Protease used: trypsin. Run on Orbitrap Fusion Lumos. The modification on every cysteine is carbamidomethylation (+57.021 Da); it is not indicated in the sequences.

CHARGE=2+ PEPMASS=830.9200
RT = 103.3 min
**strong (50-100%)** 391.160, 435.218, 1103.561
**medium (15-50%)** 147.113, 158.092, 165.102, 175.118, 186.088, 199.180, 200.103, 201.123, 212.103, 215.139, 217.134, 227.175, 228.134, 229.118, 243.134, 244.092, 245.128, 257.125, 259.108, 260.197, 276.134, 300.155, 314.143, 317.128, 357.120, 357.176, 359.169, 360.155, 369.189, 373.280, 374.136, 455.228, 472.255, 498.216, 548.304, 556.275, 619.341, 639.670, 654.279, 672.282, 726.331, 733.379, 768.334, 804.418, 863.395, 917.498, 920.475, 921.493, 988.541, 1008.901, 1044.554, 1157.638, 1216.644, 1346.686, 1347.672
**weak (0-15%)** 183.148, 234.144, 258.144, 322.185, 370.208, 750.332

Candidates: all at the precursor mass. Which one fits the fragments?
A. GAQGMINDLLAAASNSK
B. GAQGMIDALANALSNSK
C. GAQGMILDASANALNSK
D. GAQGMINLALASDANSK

B = GAQGMIDALANALSNSK.

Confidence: 99%
Peak labels:
147.113 → y1
234.144 → y2
257.125 → b3
300.155 → IDA internal
314.143 → b4
317.128 → QGM internal
360.155 → MID internal
370.208 → ALAN internal
435.218 → y4
548.304 → y5
619.341 → y6
726.331 → b8-H2O
733.379 → y7
804.418 → y8
917.498 → y9
988.541 → y10
1103.561 → y11
1216.644 → y12
1347.672 → y13